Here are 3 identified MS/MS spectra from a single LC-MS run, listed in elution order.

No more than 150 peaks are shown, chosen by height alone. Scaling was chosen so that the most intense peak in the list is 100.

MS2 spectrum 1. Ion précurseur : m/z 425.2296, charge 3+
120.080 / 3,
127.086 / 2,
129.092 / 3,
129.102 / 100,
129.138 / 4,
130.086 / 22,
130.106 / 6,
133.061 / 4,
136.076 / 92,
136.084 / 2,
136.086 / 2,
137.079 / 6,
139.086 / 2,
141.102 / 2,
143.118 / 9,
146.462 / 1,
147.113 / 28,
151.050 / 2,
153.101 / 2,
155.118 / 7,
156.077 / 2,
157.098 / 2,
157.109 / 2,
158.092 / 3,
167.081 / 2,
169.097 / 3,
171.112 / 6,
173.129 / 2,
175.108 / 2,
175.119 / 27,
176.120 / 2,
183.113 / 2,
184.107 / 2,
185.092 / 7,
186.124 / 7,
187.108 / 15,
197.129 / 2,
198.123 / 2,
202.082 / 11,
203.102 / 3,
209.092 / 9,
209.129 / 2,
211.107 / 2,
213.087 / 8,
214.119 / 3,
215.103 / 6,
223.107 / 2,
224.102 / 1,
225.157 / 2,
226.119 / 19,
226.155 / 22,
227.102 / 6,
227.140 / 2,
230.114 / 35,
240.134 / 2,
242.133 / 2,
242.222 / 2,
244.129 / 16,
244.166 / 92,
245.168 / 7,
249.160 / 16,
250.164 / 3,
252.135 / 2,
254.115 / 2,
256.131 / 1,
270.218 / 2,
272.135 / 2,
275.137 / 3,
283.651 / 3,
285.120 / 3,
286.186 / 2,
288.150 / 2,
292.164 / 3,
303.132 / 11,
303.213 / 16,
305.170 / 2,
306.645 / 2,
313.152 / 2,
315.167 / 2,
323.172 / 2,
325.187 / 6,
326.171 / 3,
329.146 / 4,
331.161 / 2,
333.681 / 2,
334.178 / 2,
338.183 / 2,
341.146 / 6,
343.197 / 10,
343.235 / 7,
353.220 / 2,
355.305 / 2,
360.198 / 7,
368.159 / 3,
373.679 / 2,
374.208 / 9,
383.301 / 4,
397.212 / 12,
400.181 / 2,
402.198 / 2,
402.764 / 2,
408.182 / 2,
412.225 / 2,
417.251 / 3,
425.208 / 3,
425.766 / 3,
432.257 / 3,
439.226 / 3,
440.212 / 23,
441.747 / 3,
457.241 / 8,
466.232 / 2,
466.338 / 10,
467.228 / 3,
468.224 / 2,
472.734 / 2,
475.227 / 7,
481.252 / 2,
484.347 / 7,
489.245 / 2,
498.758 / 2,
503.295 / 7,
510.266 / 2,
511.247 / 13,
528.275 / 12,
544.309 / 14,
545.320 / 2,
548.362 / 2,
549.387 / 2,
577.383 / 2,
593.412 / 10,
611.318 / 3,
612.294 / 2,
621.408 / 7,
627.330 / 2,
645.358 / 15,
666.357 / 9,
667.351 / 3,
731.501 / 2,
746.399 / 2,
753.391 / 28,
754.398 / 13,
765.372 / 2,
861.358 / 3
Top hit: KDVNATTSNVPK
Certainty: 0.99
Runners-up: none found
Modifications: none
Bond coverage: 9 of 11
Annotated peaks: {"129.102": "y1-18", "130.086": "y1-17", "130.106": "y1-18 isotope", "147.113": "y1", "226.119": "b2-18", "226.155": "y2-18", "227.102": "b2-17", "227.140": "y2-17", "244.129": "b2", "244.166": "y2", "245.168": "y2 isotope", "256.131": "b5-17^2+", "285.120": "TSN-18 internal", "303.132": "TSN internal", "315.167": "b6^2+", "325.187": "b3-18", "326.171": "b3-17", "329.146": "DVN internal", "343.197": "b3", "343.235": "y3", "400.181": "DVNA internal", "402.198": "TSNV internal", "439.226": "b4-18", "440.212": "b4-17", "457.241": "b4", "466.232": "b9^2+", "510.266": "b5-18", "511.247": "b5-17", "528.275": "b5", "544.309": "y5", "611.318": "b6-18", "612.294": "b6-17", "645.358": "y6", "746.399": "y7"}

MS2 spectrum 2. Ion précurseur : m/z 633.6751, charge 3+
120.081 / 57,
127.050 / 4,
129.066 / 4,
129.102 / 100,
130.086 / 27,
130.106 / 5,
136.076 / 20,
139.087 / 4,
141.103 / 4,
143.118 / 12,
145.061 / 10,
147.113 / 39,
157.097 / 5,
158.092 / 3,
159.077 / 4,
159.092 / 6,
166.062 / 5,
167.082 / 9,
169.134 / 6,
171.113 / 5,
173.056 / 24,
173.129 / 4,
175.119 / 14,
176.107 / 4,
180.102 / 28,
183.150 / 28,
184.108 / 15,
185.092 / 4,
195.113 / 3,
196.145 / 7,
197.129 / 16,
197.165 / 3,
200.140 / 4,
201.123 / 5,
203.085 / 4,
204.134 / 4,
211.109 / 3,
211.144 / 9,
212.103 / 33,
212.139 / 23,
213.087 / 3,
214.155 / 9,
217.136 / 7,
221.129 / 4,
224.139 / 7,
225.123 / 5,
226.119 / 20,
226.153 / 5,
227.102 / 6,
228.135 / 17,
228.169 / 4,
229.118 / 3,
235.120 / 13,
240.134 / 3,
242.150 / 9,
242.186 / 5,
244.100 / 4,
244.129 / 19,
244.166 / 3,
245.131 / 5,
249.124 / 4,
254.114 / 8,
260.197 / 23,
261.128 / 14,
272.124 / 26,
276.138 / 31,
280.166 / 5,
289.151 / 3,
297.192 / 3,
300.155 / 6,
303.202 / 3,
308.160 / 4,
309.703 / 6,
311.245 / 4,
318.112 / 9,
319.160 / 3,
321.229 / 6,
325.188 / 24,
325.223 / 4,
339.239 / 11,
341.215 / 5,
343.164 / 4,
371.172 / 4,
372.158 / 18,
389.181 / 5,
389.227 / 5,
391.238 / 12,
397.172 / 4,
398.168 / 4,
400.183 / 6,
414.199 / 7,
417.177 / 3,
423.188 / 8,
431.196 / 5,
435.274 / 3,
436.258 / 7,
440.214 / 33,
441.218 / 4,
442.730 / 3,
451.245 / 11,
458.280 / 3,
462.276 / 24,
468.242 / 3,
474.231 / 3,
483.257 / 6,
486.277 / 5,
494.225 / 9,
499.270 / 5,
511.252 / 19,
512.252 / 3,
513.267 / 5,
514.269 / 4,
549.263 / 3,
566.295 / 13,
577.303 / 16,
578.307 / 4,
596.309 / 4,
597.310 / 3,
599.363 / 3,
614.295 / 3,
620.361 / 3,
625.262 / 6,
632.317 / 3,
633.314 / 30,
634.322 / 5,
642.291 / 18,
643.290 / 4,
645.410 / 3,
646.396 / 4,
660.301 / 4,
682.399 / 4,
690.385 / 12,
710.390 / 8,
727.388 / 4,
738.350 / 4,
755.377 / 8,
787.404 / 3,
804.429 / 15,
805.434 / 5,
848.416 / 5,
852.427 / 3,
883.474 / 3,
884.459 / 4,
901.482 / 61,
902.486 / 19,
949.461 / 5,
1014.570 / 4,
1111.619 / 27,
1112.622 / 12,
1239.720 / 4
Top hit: DGVQLM(+15.99)KPIPNLDAMLK
Certainty: 0.99
Runners-up: none found
Modifications: oxidation on M6
Bond coverage: 15 of 16
Annotated peaks: {"129.102": "y1-18", "130.086": "y1-17", "130.106": "y1-18 isotope", "145.061": "a2", "147.113": "y1", "173.056": "b2", "242.186": "y2-18", "244.129": "a3", "245.131": "a3 isotope", "254.114": "b3-18", "260.197": "y2", "272.124": "b3", "300.155": "LDA internal", "318.112": "DAM internal", "325.188": "IPN internal", "339.239": "KPI internal", "343.164": "NLD internal", "391.238": "y3", "400.183": "b4", "414.199": "NLDA internal", "431.196": "LDAM internal", "440.214": "PNLD internal", "441.218": "PNLD internal isotope", "442.730": "y8-17^2+", "451.245": "y8^2+", "462.276": "y4", "486.277": "LM(+15.99)KP internal", "499.270": "y9-17^2+", "511.252": "PNLDA internal", "512.252": "PNLDA internal isotope", "513.267": "b5", "577.303": "y5", "578.307": "y5 isotope", "596.309": "b11-18^2+", "620.361": "y11^2+", "642.291": "b6-18", "643.290": "b6-18 isotope", "660.301": "b6", "690.385": "y6", "787.404": "y7-17", "804.429": "y7", "805.434": "y7 isotope", "883.474": "y8-18", "884.459": "y8-17", "901.482": "y8", "902.486": "y8 isotope", "1014.570": "y9", "1111.619": "y10", "1112.622": "y10 isotope", "1239.720": "y11"}

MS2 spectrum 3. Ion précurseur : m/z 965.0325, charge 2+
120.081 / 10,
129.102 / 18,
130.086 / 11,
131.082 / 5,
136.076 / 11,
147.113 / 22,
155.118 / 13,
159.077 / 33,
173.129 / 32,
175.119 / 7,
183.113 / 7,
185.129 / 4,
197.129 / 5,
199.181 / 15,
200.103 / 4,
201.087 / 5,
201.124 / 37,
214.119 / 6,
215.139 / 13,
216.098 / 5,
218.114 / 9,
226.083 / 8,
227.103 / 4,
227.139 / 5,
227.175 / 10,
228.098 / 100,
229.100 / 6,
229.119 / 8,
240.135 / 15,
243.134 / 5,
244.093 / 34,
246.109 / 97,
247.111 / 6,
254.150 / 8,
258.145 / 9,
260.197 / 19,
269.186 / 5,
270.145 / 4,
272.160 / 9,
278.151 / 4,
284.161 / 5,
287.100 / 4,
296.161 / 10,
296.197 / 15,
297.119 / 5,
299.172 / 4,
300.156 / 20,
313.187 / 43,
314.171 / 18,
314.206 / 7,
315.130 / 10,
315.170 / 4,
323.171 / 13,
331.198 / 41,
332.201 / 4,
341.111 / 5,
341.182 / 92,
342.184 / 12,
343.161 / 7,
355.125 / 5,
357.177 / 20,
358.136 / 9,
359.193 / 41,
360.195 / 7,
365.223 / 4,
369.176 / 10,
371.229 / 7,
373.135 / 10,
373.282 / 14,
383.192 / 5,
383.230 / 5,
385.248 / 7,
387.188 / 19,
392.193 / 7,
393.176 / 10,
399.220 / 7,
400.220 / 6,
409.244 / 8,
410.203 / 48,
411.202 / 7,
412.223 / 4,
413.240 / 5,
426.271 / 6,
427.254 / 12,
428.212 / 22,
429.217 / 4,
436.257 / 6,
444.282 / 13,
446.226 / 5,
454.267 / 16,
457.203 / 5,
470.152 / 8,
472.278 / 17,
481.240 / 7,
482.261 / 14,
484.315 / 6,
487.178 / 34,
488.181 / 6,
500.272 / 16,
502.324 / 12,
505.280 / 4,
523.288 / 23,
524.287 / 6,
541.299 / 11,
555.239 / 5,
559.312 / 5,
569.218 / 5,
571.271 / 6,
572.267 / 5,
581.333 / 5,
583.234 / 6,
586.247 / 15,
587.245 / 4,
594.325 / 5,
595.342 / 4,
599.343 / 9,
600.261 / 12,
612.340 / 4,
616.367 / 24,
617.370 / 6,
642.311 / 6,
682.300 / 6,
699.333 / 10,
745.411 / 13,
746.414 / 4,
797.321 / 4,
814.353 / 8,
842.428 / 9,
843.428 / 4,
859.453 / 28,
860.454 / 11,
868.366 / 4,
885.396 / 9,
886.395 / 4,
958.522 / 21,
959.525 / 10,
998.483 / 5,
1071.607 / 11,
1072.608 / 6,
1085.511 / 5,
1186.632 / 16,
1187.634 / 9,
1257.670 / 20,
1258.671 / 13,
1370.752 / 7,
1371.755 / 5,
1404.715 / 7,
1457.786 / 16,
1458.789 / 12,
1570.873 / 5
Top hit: TGSIISLADIVNENEIIK
Certainty: 0.99
Runners-up: none found
Modifications: none
Bond coverage: 16 of 17
Annotated peaks: {"129.102": "y1-18", "130.086": "y1-17", "131.082": "a2", "147.113": "y1", "159.077": "b2", "173.129": "SI-28 internal", "183.113": "SI-18 internal", "185.129": "LA internal", "199.181": "II-28 internal", "201.124": "SI internal", "214.119": "VN internal", "215.139": "EI-28 internal", "216.098": "NE-28 internal", "218.114": "a3", "226.083": "NE-18 internal", "227.175": "II internal", "228.098": "b3-18", "229.100": "b3-18 isotope", "229.119": "DI internal", "240.135": "GSI-18 internal", "243.134": "EI internal", "244.093": "NE internal", "246.109": "b3", "247.111": "b3 isotope", "254.150": "SLA-18 internal", "258.145": "GSI internal", "260.197": "y2", "272.160": "SLA internal", "296.197": "SII-18 internal", "300.156": "LAD internal", "314.206": "SII internal", "331.198": "a4", "332.201": "a4 isotope", "341.182": "b4-18", "342.184": "b4-18 isotope", "343.161": "VNE internal", "355.125": "ENE-18 internal", "357.177": "NEI internal", "358.136": "NEN internal", "359.193": "b4", "360.195": "b4 isotope", "371.229": "GSII internal", "373.135": "ENE internal", "373.282": "y3", "385.248": "ISLA internal", "387.188": "SLAD internal", "413.240": "LADI internal", "444.282": "a5", "454.267": "b5-18", "457.203": "VNEN internal", "472.278": "b5", "484.315": "y4-18", "487.178": "NENE internal", "488.181": "NENE internal isotope", "502.324": "y4", "541.299": "b6-18", "559.312": "b6", "599.343": "y5-17", "616.367": "y5", "617.370": "y5 isotope", "745.411": "y6", "746.414": "y6 isotope", "842.428": "y7-17", "843.428": "y7-17 isotope", "859.453": "y7", "860.454": "y7 isotope", "958.522": "y8", "959.525": "y8 isotope", "1071.607": "y9", "1072.608": "y9 isotope", "1186.632": "y10", "1187.634": "y10 isotope", "1257.670": "y11", "1258.671": "y11 isotope", "1370.752": "y12", "1371.755": "y12 isotope", "1457.786": "y13", "1458.789": "y13 isotope", "1570.873": "y14"}

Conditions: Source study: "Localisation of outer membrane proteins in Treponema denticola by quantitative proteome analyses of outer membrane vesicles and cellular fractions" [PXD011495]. The sample originates from Treponema denticola ATCC 35405. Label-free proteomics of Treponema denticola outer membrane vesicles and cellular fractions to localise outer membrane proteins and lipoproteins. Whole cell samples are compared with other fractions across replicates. The sample: strain: ATCC 35405. Proteolysis was carried out with trypsin. Instrument: Q Exactive; fragmentation: HCD.